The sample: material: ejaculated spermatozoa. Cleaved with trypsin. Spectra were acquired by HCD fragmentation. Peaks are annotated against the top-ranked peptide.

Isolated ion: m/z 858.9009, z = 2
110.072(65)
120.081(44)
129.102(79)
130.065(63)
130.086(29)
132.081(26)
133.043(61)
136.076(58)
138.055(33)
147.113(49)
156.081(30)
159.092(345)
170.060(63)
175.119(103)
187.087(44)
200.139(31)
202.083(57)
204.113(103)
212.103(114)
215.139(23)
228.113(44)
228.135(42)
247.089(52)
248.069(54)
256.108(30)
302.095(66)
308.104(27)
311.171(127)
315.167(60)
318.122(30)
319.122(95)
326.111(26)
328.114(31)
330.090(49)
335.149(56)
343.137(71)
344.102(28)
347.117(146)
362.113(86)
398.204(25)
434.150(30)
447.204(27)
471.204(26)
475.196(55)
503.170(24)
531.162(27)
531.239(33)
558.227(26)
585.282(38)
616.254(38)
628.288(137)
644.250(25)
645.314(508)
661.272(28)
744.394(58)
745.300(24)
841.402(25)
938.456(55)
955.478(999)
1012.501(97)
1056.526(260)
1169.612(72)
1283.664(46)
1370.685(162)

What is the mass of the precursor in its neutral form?
Subtract 1.00728 from the m/z and multiply the result by 2: 1715.787 Da.

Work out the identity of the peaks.
175.12,y1
335.15,y2
645.31,y5
955.48,y8
1056.53,y9
1169.61,y10
1283.66,y11
1370.69,y12
347.12,b2
434.15,b3
661.27,b5
318.12,y2-NH3
531.24,y4-NH3
628.29,y5-NH3
841.40,y7-NH3
938.46,y8-NH3
531.16,b4-NH3
644.25,b5-NH3
745.30,b6-NH3
319.12,a2
200.14,int(NL-CO)
202.08,int(SN)
212.10,int(PN)
215.14,int(LT)
228.14,int(NL)
248.07,int(C(+57.02)S)
311.17,int(PNV)
315.17,int(SNL)
344.10,int(C(+57.02)SN-H2O)
362.11,int(C(+57.02)SN)
471.20,int(PNVC(+57.02))
475.20,int(C(+57.02)SNL)
133.04,imm(C(cam))
159.09,imm(W)

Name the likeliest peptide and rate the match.
#1 WC(+57.02)SNLTPNVPNVC(+57.02)R | confident